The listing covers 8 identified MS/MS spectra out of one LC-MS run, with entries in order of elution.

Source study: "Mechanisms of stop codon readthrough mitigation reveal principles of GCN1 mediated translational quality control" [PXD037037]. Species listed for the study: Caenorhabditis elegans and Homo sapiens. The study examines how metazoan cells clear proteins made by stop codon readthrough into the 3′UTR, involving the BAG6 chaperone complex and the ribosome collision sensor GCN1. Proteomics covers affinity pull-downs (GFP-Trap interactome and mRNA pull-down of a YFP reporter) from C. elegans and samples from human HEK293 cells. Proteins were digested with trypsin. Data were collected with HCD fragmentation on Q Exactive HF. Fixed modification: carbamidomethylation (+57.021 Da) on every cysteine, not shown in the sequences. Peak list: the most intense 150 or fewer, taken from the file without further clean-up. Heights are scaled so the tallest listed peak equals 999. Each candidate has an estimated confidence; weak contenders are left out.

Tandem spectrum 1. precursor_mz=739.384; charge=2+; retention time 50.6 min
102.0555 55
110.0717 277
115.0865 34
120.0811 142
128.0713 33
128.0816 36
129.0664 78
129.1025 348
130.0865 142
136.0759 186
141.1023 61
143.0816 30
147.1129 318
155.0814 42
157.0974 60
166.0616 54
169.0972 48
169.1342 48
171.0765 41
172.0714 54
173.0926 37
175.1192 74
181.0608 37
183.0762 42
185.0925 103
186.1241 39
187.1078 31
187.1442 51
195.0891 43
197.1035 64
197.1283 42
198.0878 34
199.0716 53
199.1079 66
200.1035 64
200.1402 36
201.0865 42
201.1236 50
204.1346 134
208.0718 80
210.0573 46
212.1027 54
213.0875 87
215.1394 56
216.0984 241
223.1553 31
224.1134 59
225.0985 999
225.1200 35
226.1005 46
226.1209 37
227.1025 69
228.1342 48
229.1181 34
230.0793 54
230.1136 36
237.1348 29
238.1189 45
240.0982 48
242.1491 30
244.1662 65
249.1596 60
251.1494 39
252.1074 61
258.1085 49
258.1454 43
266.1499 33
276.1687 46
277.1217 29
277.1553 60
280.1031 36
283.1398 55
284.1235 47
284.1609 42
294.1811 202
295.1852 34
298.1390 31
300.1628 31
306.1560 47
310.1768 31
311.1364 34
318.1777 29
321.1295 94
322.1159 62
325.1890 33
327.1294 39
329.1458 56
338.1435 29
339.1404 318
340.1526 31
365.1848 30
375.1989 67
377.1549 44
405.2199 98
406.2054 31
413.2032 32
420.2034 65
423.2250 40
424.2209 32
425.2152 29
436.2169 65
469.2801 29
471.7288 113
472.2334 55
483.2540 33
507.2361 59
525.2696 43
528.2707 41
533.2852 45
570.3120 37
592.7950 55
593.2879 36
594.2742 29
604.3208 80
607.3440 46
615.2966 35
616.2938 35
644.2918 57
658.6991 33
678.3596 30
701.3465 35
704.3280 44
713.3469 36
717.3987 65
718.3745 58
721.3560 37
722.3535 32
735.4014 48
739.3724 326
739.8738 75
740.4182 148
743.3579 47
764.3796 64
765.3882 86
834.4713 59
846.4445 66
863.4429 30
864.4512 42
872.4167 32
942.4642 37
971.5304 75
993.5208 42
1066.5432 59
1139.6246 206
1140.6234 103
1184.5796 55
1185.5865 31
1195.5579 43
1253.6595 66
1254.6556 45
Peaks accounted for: 102.0555 Imm-E, 110.0717 Imm-H, 120.0811 Imm-F, 129.1025 y1-H2O, 130.0865 y1-NH3, 141.1023 internal PA-CO, 147.1129 y1, 169.0972 internal PA, 197.1035 a2, 200.1035 internal QA, 200.1402 internal VQ-CO, 212.1027 internal NP, 224.1134 internal HN-CO, 225.0985 b2, 226.1005 b2 iso1, 228.1342 internal VQ, 237.1348 internal HV, 252.1074 internal HN, 276.1687 y2-H2O, 277.1553 y2-NH3, 283.1398 internal NPA, 294.1811 y2, 295.1852 y2 iso1, 306.1560 internal PAH, 321.1295 b3-H2O, 322.1159 b3-NH3, 339.1404 b3, 405.2199 y3-H2O, 423.2250 y3, 436.2169 b8++, 471.7288 b9++, 472.2334 b9++ iso1, 507.2361 b5, 528.2707 b10++, 533.2852 internal PAHVQ, 570.3120 y10++, 592.7950 b11++, 604.3208 internal PAHVQA, 607.3440 y5, 616.2938 a6, 644.2918 b6, 717.3987 y6-H2O, 718.3745 y6-NH3, 735.4014 y6, 743.3579 b7, 834.4713 y7, 942.4642 b9, 971.5304 y8, 1139.6246 y10, 1140.6234 y10 iso1, 1184.5796 b11, 1185.5865 b11 iso1, 1253.6595 y11, 1254.6556 y11 iso1
ID: SHNPAHVQALEFK (near certain, 99%)
Elemental formula: C66H100N20O19
Theoretical neutral mass: 1476.7474 Da
Taxon: Caenorhabditis elegans

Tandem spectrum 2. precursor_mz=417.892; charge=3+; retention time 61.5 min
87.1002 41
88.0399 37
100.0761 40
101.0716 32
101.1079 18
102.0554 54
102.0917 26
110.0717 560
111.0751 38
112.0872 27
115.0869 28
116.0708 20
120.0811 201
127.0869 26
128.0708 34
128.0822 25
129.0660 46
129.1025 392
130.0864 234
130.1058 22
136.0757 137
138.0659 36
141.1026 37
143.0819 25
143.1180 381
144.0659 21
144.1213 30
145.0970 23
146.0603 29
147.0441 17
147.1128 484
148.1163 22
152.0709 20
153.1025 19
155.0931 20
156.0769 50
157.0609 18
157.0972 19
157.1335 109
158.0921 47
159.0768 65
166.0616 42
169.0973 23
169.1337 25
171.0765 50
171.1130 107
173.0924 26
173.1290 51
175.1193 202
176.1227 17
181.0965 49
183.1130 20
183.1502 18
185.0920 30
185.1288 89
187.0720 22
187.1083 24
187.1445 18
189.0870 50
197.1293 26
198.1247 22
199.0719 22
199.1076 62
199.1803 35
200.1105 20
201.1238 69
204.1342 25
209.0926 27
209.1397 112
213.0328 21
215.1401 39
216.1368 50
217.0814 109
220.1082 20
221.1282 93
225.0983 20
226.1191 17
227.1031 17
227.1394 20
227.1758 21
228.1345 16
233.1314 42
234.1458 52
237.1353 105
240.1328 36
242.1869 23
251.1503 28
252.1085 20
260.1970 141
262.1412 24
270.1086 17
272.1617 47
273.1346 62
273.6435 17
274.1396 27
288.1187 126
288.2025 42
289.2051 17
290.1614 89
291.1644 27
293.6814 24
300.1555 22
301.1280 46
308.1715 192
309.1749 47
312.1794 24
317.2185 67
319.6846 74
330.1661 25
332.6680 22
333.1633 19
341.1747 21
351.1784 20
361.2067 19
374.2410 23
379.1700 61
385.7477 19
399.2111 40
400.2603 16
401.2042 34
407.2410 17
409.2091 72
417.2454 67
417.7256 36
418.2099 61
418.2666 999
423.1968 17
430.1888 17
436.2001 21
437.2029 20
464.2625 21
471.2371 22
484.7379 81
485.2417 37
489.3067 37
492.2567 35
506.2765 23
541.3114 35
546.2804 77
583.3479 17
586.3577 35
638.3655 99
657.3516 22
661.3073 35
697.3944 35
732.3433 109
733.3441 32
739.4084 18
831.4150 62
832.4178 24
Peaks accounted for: 88.0399 Imm-D, 110.0717 Imm-H, 111.0751 Imm-H iso1, 112.0872 Imm-R-NH3, 120.0811 Imm-F, 157.1335 a2, 158.0921 y1-NH3, 175.1193 y1, 176.1227 y1 iso1, 185.1288 b2, 273.6435 y4++, 308.1715 internal AVH, 309.1749 internal AVH iso1, 312.1794 y2, 399.2111 y3, 407.2410 internal AVHV, 423.1968 internal HVAD, 484.7379 y8++, 485.2417 y8++ iso1, 546.2804 y4, 661.3073 y5, 732.3433 y6, 733.3441 y6 iso1, 831.4150 y7, 832.4178 y7 iso1
ID: IAVHVADFSHR (near certain, 99%)
Elemental formula: C56H86N18O15
Theoretical neutral mass: 1250.6520 Da
Taxon: Caenorhabditis elegans
Probable co-eluting peptide: TDALLTPGSHIK [z=3] - 147.1128 y1, 217.0814 b2, 260.1970 y2, 288.1187 b3, 401.2042 b4, 541.3114 y5, 638.3655 y6, 739.4084 y7

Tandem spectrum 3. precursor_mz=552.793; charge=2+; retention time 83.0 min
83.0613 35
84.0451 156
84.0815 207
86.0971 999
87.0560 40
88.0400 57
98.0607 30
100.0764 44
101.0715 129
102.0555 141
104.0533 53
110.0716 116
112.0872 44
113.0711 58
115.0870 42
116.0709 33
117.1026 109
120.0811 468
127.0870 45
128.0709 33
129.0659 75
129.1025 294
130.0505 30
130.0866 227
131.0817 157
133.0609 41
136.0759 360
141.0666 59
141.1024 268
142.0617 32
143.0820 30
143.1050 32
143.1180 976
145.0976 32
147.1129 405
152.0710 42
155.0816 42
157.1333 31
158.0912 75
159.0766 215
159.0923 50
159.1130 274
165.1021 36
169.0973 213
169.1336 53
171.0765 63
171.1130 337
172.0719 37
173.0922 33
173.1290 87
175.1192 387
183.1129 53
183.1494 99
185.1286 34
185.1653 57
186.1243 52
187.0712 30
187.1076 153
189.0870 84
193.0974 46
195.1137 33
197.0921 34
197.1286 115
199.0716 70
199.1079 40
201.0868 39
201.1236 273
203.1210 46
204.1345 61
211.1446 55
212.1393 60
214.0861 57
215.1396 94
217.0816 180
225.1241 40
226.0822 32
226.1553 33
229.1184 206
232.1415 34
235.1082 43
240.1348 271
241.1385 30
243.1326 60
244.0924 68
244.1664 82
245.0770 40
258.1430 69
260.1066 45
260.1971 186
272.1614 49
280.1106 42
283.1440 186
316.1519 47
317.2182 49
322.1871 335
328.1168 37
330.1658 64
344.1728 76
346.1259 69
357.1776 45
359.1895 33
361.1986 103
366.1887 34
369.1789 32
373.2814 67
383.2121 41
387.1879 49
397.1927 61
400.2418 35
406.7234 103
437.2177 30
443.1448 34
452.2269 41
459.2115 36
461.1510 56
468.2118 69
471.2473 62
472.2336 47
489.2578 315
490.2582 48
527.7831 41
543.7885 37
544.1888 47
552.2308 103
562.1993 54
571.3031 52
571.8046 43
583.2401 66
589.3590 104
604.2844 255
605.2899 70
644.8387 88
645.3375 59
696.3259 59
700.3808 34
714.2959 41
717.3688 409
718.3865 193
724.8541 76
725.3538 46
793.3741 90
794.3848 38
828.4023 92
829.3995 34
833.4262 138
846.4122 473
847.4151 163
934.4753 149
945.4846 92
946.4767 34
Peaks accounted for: 84.0451 Imm-E-H2O, 84.0815 Imm-K-NH3, 86.0971 Imm-L/I, 88.0400 Imm-D, 102.0555 Imm-E, 129.1025 y1-H2O, 130.0866 y1-NH3, 143.1180 a2, 147.1129 y1, 171.1130 b2, 244.1664 a3, 260.1971 y2, 272.1614 b3, 328.1168 internal TDE-H2O, 330.1658 internal LTD, 346.1259 internal TDE, 369.1789 b4-H2O, 373.2814 y3, 387.1879 b4, 459.2115 internal LTDE, 461.1510 internal DESE, 543.7885 precursor-H2O++, 589.3590 y5, 714.2959 b7-H2O, 833.4262 y7, 934.4753 y8
ID: GLTDESEILK (near certain, 99%)
Elemental formula: C47H81N11O19
Theoretical neutral mass: 1103.5710 Da
Taxon: Caenorhabditis elegans
Probable co-eluting peptide: ASVELDQWR [z=2] - 159.0766 b2, 175.1192 y1, 258.1430 b3, 361.1986 y2, 489.2578 y3, 604.2844 y4, 717.3688 y5, 846.4122 y6, 945.4846 y7

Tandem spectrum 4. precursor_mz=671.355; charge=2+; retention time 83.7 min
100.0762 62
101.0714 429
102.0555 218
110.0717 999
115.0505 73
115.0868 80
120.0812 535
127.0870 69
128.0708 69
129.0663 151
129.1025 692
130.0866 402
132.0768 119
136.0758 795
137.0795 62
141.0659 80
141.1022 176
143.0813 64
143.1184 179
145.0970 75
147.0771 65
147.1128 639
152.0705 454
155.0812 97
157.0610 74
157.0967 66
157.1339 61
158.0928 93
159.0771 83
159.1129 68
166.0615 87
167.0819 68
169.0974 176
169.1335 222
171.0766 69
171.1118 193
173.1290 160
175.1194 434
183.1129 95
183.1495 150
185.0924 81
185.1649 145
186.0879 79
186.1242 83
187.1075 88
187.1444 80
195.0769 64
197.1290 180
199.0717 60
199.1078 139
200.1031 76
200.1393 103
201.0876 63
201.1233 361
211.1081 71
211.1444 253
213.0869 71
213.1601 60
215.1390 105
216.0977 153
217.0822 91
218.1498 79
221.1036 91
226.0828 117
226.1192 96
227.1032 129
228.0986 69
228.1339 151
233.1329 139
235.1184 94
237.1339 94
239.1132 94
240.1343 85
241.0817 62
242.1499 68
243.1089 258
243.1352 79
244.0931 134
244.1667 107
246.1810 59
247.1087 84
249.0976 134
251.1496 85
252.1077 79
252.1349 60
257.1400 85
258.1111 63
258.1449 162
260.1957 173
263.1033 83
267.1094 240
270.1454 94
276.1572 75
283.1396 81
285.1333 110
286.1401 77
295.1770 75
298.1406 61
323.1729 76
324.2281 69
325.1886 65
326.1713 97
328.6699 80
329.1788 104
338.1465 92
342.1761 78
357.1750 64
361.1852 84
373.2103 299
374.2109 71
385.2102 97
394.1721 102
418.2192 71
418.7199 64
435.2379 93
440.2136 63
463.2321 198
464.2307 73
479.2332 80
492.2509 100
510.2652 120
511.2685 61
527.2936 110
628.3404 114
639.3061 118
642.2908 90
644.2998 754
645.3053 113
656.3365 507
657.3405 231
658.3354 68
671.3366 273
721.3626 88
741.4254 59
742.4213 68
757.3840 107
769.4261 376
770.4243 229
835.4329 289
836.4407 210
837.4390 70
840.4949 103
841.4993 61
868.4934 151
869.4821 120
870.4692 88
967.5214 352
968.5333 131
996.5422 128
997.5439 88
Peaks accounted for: 102.0555 Imm-E, 158.0928 y1-NH3, 173.1290 a2, 175.1194 y1, 183.1129 b2-H2O, 201.1233 b2, 270.1454 b3-H2O, 357.1750 b4-H2O, 361.1852 y3, 644.2998 y6, 645.3053 y6 iso1, 757.3840 y7, 870.4692 y8, 967.5214 y9, 968.5333 y9 iso1
ID: LSSSPLIPGEADR (very likely, 90%)
Elemental formula: C57H96N16O21
Theoretical neutral mass: 1340.6936 Da
Taxon: Caenorhabditis elegans

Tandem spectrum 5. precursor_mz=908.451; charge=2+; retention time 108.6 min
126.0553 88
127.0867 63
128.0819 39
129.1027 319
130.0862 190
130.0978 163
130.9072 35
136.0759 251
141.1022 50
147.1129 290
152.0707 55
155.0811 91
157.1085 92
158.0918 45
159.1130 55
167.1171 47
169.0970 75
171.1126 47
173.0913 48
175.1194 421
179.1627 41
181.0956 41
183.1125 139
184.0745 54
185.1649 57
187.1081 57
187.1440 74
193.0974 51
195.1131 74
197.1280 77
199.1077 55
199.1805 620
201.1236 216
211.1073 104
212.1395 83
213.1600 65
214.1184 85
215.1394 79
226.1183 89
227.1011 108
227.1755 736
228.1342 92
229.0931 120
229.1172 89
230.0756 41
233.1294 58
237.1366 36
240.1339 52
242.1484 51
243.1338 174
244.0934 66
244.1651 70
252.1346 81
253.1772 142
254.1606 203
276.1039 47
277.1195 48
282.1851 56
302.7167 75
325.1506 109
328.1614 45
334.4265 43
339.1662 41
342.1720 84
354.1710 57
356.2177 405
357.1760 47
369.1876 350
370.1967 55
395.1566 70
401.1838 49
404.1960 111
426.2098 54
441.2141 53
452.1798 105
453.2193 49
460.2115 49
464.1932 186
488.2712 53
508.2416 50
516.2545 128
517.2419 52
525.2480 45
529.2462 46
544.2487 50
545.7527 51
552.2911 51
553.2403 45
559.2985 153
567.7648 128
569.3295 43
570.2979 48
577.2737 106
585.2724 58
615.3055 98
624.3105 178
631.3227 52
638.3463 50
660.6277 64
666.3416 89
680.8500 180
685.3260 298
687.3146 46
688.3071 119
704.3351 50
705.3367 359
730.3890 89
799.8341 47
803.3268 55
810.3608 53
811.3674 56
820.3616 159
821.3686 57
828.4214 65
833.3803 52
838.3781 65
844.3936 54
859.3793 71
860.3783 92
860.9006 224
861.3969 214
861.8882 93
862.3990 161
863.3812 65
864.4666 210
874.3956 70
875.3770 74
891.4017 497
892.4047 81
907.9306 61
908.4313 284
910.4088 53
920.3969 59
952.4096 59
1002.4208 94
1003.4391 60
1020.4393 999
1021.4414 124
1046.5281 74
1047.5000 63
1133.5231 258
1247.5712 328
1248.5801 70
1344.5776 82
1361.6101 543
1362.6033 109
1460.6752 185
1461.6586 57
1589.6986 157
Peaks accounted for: 157.1085 y1-H2O, 158.0918 y1-NH3, 175.1194 y1, 199.1805 a2, 201.1236 internal EV-CO, 211.1073 internal EV-H2O, 214.1184 internal VN, 215.1394 internal LE-CO, 227.1755 b2, 228.1342 internal NI, 229.0931 internal NN, 229.1172 internal EV, 242.1484 internal QI, 243.1338 internal LE, 244.0934 internal DQ, 328.1614 internal VNN, 339.1662 internal NIE-H2O, 356.2177 b3, 357.1760 internal NIE, 464.1932 y3, 569.3295 b5, 577.2737 y4, 666.3416 b6-NH3, 687.3146 y5-H2O, 688.3071 y5-NH3, 705.3367 y5, 803.3268 y6-NH3, 820.3616 y6, 821.3686 y6 iso1, 891.4017 y7, 892.4047 y7 iso1, 1002.4208 y8-H2O, 1020.4393 y8, 1021.4414 y8 iso1, 1133.5231 y9, 1247.5712 y10, 1248.5801 y10 iso1, 1344.5776 y11-NH3, 1361.6101 y11, 1362.6033 y11 iso1, 1460.6752 y12, 1589.6986 y13
ID: LLEVNNIEADQICER (near certain, 99%)
Elemental formula: C75H126N22O28S
Theoretical neutral mass: 1814.8833 Da
Taxon: Caenorhabditis elegans

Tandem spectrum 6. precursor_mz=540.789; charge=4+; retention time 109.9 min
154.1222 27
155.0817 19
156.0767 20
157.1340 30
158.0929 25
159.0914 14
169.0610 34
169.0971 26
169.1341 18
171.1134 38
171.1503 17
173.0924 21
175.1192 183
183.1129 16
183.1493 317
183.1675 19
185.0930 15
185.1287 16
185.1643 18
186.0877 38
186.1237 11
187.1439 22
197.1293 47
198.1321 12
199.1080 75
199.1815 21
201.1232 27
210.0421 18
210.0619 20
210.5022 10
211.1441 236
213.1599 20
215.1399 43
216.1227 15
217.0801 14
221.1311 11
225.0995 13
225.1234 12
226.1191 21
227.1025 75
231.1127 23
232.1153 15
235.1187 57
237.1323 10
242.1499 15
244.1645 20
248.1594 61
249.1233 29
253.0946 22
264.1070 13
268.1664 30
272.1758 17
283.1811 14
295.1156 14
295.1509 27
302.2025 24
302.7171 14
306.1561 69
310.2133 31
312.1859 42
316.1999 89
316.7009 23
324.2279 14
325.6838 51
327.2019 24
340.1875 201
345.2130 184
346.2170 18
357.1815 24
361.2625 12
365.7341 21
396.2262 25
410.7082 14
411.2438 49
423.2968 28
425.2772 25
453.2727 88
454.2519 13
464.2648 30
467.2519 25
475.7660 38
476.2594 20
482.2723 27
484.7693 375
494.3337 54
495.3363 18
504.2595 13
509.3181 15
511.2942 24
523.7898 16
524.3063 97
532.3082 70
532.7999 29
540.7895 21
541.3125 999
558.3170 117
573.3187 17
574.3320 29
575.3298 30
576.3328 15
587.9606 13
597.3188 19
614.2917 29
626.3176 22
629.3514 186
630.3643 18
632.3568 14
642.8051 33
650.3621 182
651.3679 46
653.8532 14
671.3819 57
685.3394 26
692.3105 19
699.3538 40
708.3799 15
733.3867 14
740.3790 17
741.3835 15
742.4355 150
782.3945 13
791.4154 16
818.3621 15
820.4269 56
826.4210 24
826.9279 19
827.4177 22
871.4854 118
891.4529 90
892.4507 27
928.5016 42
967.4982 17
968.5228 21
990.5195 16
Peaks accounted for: 183.1493 a2, 211.1441 b2, 248.1594 y2, 268.1664 internal PLG, 306.1561 internal PAH, 324.2279 b3, 325.6838 y6++, 327.2019 y3-H2O, 345.2130 y3, 346.2170 y3 iso1, 396.2262 internal PLGQ, 464.2648 y4-H2O, 482.2723 y4, 504.2595 internal PAHPT, 509.3181 b5, 523.7898 b10++, 540.7895 precursor++++, 597.3188 b11++, 626.3176 y11++, 632.3568 y6-H2O, 650.3621 y6, 651.3679 y6 iso1, 699.3538 b13++, 708.3799 y13-CH4SO++, 740.3790 y13++, 782.3945 y14-NH3++, 826.4210 y15++, 826.9279 y15++ iso1, 967.4982 y9
ID: LPLGQATIDHFM(+15.99)GLPAHPTK (near certain, 99%)
Elemental formula: C98H154N26O27S
Theoretical neutral mass: 2159.1197 Da
Taxon: Caenorhabditis elegans

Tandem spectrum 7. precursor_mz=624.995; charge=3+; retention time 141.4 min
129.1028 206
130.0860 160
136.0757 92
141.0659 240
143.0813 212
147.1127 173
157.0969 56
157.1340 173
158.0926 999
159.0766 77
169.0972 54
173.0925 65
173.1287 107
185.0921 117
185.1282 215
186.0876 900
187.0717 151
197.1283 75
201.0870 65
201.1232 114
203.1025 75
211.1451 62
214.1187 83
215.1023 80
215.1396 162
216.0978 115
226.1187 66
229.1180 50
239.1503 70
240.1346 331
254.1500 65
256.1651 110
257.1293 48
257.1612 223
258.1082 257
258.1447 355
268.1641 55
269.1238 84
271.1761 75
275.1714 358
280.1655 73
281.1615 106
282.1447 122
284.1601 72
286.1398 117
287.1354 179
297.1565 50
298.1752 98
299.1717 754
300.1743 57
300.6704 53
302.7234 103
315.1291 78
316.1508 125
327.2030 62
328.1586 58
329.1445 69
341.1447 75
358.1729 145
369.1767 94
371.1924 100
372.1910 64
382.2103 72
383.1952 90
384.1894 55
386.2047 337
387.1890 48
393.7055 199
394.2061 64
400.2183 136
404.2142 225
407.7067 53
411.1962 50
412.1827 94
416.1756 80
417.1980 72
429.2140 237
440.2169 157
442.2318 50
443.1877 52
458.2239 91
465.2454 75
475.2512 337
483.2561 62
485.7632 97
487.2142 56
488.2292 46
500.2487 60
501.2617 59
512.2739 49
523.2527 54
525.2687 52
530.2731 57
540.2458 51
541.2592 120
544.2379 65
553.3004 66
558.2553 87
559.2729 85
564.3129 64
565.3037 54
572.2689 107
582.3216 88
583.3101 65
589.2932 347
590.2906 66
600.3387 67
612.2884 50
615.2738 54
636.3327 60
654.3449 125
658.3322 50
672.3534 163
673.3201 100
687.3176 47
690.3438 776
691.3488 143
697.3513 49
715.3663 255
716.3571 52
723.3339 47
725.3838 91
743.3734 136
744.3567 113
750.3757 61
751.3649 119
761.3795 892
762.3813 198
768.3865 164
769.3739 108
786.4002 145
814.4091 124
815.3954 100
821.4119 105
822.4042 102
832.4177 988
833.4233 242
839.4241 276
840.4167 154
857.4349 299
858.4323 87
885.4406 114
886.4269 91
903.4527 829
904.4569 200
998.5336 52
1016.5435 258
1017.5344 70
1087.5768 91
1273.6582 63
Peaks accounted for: 129.1028 y1-H2O, 130.0860 y1-NH3, 143.0813 internal AA, 147.1127 y1, 157.1340 internal AL-CO, 158.0926 a2, 159.0766 internal DA-CO, 173.0925 internal AT, 173.1287 internal TV-CO, 185.0921 internal TT-H2O, 185.1282 internal AL, 186.0876 b2, 187.0717 internal DA, 197.1283 internal LT-H2O, 201.0870 internal AE, 201.1232 internal TV, 203.1025 internal TT, 214.1187 internal AAA, 215.1023 internal VD, 215.1396 internal LT, 216.0978 internal TN, 256.1651 internal AAL, 257.1612 y2-H2O, 258.1082 internal EQ, 258.1447 y2-NH3, 269.1238 internal ATN-H2O, 271.1761 a3, 275.1714 y2, 281.1615 b3-H2O, 282.1447 b3-NH3, 286.1398 internal VDA, 287.1354 internal ATN, 299.1717 b3, 300.1743 b3 iso1, 315.1291 internal NAE, 316.1508 internal TVD, 327.2030 internal AALA, 329.1445 internal AEQ, 358.1729 internal AATN, 371.1924 internal DAAL, 372.1910 y7-H2O++, 382.2103 b4-H2O, 383.1952 b4-NH3, 386.2047 y3-H2O, 387.1890 y3-NH3, 400.2183 b4, 404.2142 y3, 407.7067 y8-H2O++, 416.1756 internal TNAE, 417.1980 internal TTVD, 443.1877 internal NAEQ, 458.2239 y4-NH3, 475.2512 y4, 483.2561 b5-H2O, 501.2617 b5, 572.2689 y5-NH3, 582.3216 b6-H2O, 583.3101 b6-NH3, 589.2932 y5, 600.3387 b6, 673.3201 y6-NH3, 690.3438 y6, 691.3488 y6 iso1, 697.3513 b7-H2O, 715.3663 b7, 743.3734 y7-H2O, 744.3567 y7-NH3, 761.3795 y7, 762.3813 y7 iso1, 768.3865 b8-H2O, 769.3739 b8-NH3, 786.4002 b8, 814.4091 y8-H2O, 815.3954 y8-NH3, 832.4177 y8, 833.4233 y8 iso1, 839.4241 b9-H2O, 840.4167 b9-NH3, 857.4349 b9, 858.4323 b9 iso1, 885.4406 y9-H2O, 886.4269 y9-NH3, 903.4527 y9, 904.4569 y9 iso1, 998.5336 y10-H2O, 1016.5435 y10, 1087.5768 y11
ID: NALTTVDAALAAATNAEQK (near certain, 99%)
Elemental formula: C78H133N23O30
Theoretical neutral mass: 1871.9589 Da
Taxon: Caenorhabditis elegans

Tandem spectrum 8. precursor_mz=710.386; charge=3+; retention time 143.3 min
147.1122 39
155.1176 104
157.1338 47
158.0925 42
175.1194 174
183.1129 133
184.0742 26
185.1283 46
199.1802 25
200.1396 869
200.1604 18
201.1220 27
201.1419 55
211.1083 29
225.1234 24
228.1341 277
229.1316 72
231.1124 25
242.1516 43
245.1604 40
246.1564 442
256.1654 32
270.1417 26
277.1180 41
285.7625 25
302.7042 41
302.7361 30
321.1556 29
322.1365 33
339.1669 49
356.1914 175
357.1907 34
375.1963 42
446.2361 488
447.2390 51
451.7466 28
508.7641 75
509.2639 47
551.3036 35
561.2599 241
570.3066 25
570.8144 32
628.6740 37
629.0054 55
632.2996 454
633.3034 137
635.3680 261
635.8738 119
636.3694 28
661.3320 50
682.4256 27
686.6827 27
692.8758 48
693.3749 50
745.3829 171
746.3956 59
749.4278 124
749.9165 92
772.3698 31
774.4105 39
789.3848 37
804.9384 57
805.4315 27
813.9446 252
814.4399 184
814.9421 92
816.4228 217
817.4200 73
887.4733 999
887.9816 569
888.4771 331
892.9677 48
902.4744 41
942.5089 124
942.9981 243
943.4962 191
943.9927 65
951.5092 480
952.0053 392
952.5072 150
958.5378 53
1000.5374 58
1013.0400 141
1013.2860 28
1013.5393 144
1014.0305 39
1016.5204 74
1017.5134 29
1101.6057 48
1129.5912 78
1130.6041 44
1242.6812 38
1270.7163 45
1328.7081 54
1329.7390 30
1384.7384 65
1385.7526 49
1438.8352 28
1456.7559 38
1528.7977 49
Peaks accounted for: 157.1338 internal IA-CO, 158.0925 y1-NH3, 175.1194 y1, 185.1283 internal IA, 200.1396 a2, 201.1419 a2 iso1, 211.1083 b2-NH3, 228.1341 b2, 229.1316 y2-NH3, 242.1516 internal LQ, 246.1564 y2, 256.1654 internal IAA, 277.1180 internal FE, 339.1669 b3-NH3, 356.1914 b3, 357.1907 y3-H2O, 375.1963 y3, 446.2361 y4, 447.2390 y4 iso1, 508.7641 b8++, 509.2639 b8++ iso1, 561.2599 y5, 632.2996 b5, 633.3034 b5 iso1, 635.3680 y12++, 635.8738 y12++ iso1, 636.3694 y12++ iso2, 692.8758 b12++, 693.3749 b12++ iso1, 745.3829 b6, 749.4278 b13++, 804.9384 y15-H2O++, 813.9446 y15++, 814.4399 y15++ iso1, 814.9421 y15++ iso2, 816.4228 y8, 817.4200 y8 iso1, 887.4733 y9, 888.4771 y9 iso1, 942.5089 b17++, 942.9981 y17-NH3++, 943.4962 y17-NH3++ iso1, 943.9927 y17-NH3++ iso2, 951.5092 y17++, 952.0053 y17++ iso1, 952.5072 y17++ iso2, 1000.5374 y10, 1016.5204 b8, 1101.6057 a9, 1129.5912 b9, 1130.6041 b9 iso1, 1242.6812 b10, 1384.7384 b12, 1385.7526 b12 iso1
ID: NLQFEIDRLIAALADAEAR (near certain, 99%)
Elemental formula: C93H153N27O30
Theoretical neutral mass: 2128.1277 Da
Taxon: Caenorhabditis elegans